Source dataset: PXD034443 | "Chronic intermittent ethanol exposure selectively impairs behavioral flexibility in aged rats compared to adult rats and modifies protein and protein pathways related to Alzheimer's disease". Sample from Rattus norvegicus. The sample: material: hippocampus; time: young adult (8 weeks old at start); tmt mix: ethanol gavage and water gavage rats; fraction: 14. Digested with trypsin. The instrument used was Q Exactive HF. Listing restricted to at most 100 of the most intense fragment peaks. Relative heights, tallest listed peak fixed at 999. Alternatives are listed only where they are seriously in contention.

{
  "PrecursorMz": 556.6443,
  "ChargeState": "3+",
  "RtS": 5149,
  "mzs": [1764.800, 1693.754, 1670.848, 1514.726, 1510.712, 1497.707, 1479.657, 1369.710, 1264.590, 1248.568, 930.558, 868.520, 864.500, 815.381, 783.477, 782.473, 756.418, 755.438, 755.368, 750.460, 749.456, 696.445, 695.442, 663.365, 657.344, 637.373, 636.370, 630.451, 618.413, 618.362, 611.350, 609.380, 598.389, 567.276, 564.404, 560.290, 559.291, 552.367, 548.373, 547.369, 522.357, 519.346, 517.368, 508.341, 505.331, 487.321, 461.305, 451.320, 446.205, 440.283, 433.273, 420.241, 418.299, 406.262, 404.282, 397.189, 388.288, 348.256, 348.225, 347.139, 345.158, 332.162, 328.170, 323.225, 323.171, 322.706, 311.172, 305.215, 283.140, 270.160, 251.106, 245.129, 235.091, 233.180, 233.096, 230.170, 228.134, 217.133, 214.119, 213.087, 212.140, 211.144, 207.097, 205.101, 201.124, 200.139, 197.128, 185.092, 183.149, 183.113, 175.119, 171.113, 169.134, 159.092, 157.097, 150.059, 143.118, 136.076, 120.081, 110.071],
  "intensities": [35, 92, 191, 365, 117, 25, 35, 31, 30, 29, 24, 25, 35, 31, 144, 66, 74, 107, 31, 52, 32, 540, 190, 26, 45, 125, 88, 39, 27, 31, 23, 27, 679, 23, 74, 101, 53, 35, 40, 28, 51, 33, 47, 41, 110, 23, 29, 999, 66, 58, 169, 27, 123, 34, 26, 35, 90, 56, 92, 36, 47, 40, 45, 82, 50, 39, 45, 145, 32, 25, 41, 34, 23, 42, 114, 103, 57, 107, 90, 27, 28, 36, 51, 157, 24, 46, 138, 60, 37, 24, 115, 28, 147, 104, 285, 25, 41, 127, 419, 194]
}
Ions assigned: 451.320 [y_1] | 598.389 [y_2] | 695.442 [y_3] | 348.225 [y_3^2] | 782.473 [y_4] | 233.096 [b_2] | 332.162 [b_3] | 446.205 [b_4] | 559.291 [b_5] | 205.101 [a_2] | 328.170 [internal-PVM] | 345.158 [internal-MVN] | 120.081 [immonium F] | 305.215 [tag ion]
Peptide call: TMVNLPVMSPFK[TMTpro] [confident]
Chemical formula: C70[13C]7H127N15[15N]2O19S2; Monoisotopic mass: 1666.9111 Da; Matched intensity: 34%; Backbone bonds with an ion: 8 of 11; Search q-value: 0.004; Source protein: Inositol-trisphosphate 3-kinase A (Itpka, P17105); Residues: 170-181; Residues whose order the peaks leave open: T1-M2, P6-M8